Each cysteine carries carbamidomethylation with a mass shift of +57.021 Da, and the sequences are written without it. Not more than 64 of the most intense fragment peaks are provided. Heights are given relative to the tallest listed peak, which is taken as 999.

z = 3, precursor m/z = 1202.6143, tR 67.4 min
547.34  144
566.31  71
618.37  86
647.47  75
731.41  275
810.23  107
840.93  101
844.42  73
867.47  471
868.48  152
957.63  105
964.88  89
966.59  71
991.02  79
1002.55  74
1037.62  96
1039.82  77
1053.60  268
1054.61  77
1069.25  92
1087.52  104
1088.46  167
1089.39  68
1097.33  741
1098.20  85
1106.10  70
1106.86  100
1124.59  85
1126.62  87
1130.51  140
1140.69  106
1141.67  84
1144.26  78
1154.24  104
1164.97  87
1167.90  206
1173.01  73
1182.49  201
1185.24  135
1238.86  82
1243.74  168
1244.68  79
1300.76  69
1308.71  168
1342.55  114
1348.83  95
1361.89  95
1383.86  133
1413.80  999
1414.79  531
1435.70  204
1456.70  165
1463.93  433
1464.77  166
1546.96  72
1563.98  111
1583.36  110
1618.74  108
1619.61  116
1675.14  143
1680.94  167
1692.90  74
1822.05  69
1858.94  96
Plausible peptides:
* AIAGEPAEIDYLGIPAVVFSEPELASVGYTEAQAK, 0.90
Modified residues: none; Elemental formula: C164H253N37O54; Protein match: Dihydrolipoyl dehydrogenase (pdhD, P21880); Measured neutral mass: 3604.821 Da
Interpreted peaks:
647.47  y6
867.47  y8
868.48  y8 iso1
966.59  y9
1039.82  y20-H2O++
1053.60  y10
1054.61  y10 iso1
1097.33  y21++
1124.59  y11
1130.51  b11
1182.49  y23++
1185.24  b23++
1238.86  y24++
1243.74  b12
1244.68  b12 iso1
1300.76  b13
1348.83  y13-H2O
1413.80  b14
1414.79  b14 iso1
1463.93  y14
1464.77  y14 iso1
1680.94  b17

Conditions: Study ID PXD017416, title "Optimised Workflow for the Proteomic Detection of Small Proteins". The specimen is from Bacillus subtilis subsp. subtilis str. 168. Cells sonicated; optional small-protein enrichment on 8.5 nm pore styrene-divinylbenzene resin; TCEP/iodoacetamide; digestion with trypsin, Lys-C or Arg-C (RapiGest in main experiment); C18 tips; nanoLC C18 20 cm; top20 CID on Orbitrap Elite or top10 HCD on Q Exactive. Experimental condition: strain: 168 trp+; material: cells (intracellular proteins); extract: Lys-C digest; method: LTQ Orbitrap Elite, CID. Proteolysis: trypsin. The spectra were recorded with CID fragmentation. Fragment masses are of low resolution, good to about 0.5 m/z.